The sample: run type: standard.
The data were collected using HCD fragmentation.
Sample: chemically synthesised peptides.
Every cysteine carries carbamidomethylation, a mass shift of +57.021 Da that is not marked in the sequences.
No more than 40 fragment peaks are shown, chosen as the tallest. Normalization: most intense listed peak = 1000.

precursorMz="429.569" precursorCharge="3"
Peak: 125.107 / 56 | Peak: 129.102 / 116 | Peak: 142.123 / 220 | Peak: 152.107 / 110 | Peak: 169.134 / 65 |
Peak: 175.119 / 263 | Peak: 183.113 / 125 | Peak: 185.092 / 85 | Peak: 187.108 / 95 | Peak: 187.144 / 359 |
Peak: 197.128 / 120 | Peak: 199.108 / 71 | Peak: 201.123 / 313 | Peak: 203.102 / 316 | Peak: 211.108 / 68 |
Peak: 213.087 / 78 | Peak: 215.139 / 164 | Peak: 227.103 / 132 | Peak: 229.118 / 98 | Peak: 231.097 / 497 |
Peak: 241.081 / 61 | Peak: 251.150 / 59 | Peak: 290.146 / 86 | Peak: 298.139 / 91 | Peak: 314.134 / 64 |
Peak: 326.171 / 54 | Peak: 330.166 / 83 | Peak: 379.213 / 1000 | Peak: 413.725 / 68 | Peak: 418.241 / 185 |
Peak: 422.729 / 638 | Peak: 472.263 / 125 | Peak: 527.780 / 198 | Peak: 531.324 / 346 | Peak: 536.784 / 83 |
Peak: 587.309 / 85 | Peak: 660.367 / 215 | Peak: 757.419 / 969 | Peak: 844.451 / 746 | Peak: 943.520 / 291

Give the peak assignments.
y1 at 175.119, y2 at 290.146, y3 at 418.241, y4 at 531.324, y5 at 660.367, y6 at 757.419, y6^2 at 379.213, y7 at 844.451, y7^2 at 422.729, y8 at 943.520, y8^2 at 472.263, y9^2 at 536.784, y10^2 at 587.309, b2 at 215.139, y7-H2O^2 at 413.725, y9-H2O^2 at 527.780, b2-H2O at 197.128, b3-H2O at 326.171, a2 at 187.144, internal SP at 185.092, internal VS at 187.108, internal PE-CO at 199.108, internal EV-CO at 201.123, internal TE-CO at 203.102, internal EV-H2O at 211.108, internal TE-H2O at 213.087, internal PE at 227.103, internal EV at 229.118, internal TE at 231.097, internal SPE at 314.134, internal TEV at 330.166

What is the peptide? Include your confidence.
LTEVSPELKDR (near certain)

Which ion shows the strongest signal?
m/z 379.213, ion y6^2, the last 6 residues (PELKDR), charge 2+.